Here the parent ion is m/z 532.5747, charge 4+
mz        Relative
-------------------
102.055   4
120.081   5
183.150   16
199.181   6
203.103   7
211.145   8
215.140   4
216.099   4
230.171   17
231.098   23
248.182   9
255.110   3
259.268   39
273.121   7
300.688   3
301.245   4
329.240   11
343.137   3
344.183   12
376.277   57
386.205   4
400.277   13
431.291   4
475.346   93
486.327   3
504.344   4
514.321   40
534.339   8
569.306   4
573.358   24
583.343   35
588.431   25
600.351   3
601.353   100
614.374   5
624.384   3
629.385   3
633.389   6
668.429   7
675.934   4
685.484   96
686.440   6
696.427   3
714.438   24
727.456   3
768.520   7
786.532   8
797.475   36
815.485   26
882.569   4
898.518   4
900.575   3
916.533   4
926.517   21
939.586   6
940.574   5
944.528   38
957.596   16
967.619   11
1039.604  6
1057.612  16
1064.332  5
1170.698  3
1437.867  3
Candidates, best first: {"(+229.16)-VANSITELIGNTPIVK(+229.16)": "99%"}
Molecular formula: C90[13C]8H169N21[15N]2O28
Calculated monoisotopic mass: 2126.2717 Da
Mass error: -0.9 ppm
Share of listed intensity explained: 86%
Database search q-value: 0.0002
Explained peaks:
376.277 y1
475.346 y2
588.431 y3
685.484 y4
786.532 y5
900.575 y6
957.596 y7
329.240 b1
400.277 b2
514.321 b3
601.353 b4
714.438 b5
815.485 b6
944.528 b7
1057.612 b8
1170.698 b9
768.520 y5-H2O
882.569 y6-H2O
939.586 y7-H2O
940.574 y7-NH3
583.343 b4-H2O
696.427 b5-H2O
797.475 b6-H2O
926.517 b7-H2O
1039.604 b8-H2O
301.245 a1
486.327 a3
573.358 a4
686.440 a5
916.533 a7
183.150 int PI-CO
203.103 int TE-CO
211.145 int PI
215.140 int IT
216.099 int NT
231.098 int TE
255.110 int ANS-H2O
273.121 int ANS
344.183 int ITE
386.205 int ANSI
102.055 immonium E
230.171 intact tag

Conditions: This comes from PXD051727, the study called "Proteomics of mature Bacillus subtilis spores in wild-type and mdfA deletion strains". This sample is of Bacillus subtilis PY79 origin. Recorded for this sample: strain: PY79; material: mature spores; extract: high pH reversed-phase peptide fraction; fraction: 7. The sample was digested using trypsin. Mass spectrometer: Orbitrap Fusion.